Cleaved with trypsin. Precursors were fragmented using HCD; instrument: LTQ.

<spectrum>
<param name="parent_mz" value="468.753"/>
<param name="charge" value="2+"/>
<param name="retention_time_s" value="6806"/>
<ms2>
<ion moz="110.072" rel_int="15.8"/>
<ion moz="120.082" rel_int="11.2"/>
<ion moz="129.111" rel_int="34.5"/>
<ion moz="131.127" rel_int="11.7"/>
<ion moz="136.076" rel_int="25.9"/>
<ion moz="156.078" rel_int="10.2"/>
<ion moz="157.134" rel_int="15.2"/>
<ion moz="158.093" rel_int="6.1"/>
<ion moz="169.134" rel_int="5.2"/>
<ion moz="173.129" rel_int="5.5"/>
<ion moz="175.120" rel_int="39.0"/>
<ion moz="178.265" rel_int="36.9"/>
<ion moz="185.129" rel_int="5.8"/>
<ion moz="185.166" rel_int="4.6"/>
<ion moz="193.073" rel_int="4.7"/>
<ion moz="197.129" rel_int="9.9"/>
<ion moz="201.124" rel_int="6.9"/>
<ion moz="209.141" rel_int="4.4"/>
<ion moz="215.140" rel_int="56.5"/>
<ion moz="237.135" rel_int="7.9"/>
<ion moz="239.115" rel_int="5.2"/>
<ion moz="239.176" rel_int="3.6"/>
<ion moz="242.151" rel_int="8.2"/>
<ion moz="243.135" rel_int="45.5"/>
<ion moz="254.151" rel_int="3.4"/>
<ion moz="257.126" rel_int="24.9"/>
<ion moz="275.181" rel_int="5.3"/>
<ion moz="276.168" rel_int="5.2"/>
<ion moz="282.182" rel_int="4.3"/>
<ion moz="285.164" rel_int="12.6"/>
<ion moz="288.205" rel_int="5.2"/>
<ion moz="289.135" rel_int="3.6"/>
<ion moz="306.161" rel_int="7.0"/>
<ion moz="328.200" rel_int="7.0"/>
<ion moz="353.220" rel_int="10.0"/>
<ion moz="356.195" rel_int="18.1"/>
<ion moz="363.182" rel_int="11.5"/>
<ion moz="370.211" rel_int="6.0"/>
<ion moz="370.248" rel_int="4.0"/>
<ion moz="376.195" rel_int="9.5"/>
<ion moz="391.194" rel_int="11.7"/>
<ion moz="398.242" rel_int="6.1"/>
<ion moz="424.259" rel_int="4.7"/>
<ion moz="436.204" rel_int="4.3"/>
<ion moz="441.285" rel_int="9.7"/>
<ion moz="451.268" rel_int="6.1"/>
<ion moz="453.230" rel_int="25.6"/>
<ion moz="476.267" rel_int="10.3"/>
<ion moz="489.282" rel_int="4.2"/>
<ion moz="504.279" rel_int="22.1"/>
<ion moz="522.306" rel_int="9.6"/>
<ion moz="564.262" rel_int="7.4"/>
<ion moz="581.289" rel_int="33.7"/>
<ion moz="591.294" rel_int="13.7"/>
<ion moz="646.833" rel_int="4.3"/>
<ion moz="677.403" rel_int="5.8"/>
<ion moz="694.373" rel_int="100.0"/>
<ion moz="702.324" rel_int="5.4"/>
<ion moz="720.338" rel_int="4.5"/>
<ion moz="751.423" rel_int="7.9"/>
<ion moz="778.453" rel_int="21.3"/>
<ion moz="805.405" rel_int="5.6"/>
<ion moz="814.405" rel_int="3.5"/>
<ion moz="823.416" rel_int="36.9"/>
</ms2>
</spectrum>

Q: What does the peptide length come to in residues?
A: Residue count: 7.

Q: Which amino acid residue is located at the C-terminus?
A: R = arginine.

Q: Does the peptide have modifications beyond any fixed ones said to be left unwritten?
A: No modifications to list.

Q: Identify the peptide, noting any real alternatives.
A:
  LELQFMR: confident

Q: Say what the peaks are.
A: 120.08 [imm(F)] | 158.09 [y1-NH3] | 175.12 [y1] | 215.14 [a2] | 242.15 [internal LQ] | 243.14 [b2] | 289.14 [y2-NH3] | 306.16 [y2] | 436.20 [y3-NH3] | 453.23 [y3] | 564.26 [y4-NH3] | 581.29 [y4] | 694.37 [y5] | 805.41 [y6-H2O] | 823.42 [y6]

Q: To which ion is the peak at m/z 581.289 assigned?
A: The annotation at m/z 581.289 is y4, which stands for the last 4 residues (QFMR), charge 1+.

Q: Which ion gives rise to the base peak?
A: The identity of the m/z 694.373 peak is y5: the last 5 residues (LQFMR), charge 1+.